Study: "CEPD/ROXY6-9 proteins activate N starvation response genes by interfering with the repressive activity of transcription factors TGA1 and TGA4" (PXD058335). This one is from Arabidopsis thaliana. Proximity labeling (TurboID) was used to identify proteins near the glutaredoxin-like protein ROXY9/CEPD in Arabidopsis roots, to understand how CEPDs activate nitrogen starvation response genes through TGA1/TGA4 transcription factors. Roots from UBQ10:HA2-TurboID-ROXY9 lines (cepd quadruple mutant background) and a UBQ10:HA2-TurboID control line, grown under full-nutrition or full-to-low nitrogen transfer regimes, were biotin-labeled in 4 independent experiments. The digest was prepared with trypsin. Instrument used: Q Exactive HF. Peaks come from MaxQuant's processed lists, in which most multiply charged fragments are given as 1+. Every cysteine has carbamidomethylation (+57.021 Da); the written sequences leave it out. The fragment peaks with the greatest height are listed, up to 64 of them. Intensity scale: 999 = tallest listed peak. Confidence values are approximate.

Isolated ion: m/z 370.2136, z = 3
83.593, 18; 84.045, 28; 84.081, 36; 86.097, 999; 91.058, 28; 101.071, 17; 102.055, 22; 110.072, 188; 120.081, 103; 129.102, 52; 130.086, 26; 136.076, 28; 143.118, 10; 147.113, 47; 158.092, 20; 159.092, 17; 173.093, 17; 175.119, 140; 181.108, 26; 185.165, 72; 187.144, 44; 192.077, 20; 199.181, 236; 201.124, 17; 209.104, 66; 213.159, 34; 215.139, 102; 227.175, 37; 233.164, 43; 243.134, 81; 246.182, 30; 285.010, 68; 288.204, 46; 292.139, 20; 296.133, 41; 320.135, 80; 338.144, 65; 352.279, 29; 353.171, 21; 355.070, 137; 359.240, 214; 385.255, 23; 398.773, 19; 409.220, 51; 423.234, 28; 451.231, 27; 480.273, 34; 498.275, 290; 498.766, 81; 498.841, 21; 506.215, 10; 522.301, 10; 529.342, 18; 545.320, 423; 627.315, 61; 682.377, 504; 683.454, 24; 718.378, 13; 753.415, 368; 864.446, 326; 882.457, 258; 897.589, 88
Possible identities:
* LLEAHWAIR, 0.99
Formula: C52H81N15O12
Calculated monoisotopic mass: 1107.6189 Da
Intensity explained: 76%
Bond coverage: 8 of 8
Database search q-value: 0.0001
Observed mass: 1107.619 Da
Residues whose order the peaks leave open: none
Ion assignments:
mz,ion
175.119,y1
288.204,y2
359.240,y3
545.320,y4
682.377,y5
753.415,y6
882.457,y7
498.275,y8(2+)
227.175,b2
158.092,y1-NH3
864.446,y7-H2O
199.181,a2
181.108,int(AH-CO)
209.104,int(AH)
215.139,int(LE-CO)
243.134,int(LE)
320.135,int(EAH-H2O)
338.144,int(EAH)
451.231,int(LEAH)
84.045,E-H2O immonium
86.097,L/I immonium
102.055,E immonium
110.072,H immonium
159.092,W immonium